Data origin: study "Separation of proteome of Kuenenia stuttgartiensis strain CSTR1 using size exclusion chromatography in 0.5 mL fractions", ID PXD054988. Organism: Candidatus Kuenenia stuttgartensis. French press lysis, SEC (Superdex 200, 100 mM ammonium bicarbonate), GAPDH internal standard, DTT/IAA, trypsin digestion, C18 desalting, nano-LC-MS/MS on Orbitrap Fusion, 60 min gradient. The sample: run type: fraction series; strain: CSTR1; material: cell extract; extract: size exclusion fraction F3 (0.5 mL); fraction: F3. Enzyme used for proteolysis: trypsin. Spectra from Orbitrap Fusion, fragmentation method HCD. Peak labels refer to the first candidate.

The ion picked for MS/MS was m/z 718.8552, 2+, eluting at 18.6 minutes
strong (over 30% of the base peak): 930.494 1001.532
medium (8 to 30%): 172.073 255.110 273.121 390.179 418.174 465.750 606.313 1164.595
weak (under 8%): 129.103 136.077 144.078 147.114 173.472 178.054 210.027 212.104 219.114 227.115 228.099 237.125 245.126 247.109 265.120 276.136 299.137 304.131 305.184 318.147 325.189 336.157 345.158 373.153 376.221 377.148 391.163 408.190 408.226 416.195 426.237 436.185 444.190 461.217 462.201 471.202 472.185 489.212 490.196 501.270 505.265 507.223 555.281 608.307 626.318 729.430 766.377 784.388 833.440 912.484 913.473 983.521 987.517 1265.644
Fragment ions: 147.11 = y1+ +K | 305.18 = y3+ +GT | 376.22 = y4+ +A | 505.27 = y5+ +E | 606.31 = y6+ +T | 833.44 = y8+ +NL | 930.49 = y9+ +P | 465.75 = y9++ | 1001.53 = y10+ +A | 501.27 = y10++ | 1164.60 = y11+ +Y | 1265.64 = y12+ +T | 172.07 = b2+ +[+57.0215]-GG | 273.12 = b3+ +T | 436.19 = b4+ +Y | 507.22 = b5+ +A | 129.10 = y1-H2O+ | 912.48 = y9-H2O+ | 913.47 = y9-NH3+ | 983.52 = y10-H2O+ | 255.11 = b3-H2O+ | 418.17 = b4-H2O+ | 489.21 = b5-H2O+ | 144.08 = a2+ | 245.13 = a3+ | 408.19 = a4+ | 212.10 = internal PN | 237.13 = internal TY-CO | 247.11 = internal TY-H2O | 265.12 = internal TY | 318.15 = internal TYA-H2O | 325.19 = internal PNL | 336.16 = internal TYA | 426.24 = internal PNLT | 555.28 = internal PNLTE | 626.32 = internal PNLTEA | 136.08 = imm Y
Interpretation: [+57.0215]-GGTYAPNLTEAGTK
Match probability: 50%
Other possibilities: another sequence or form - 50%
Observed mass: 1435.696 Da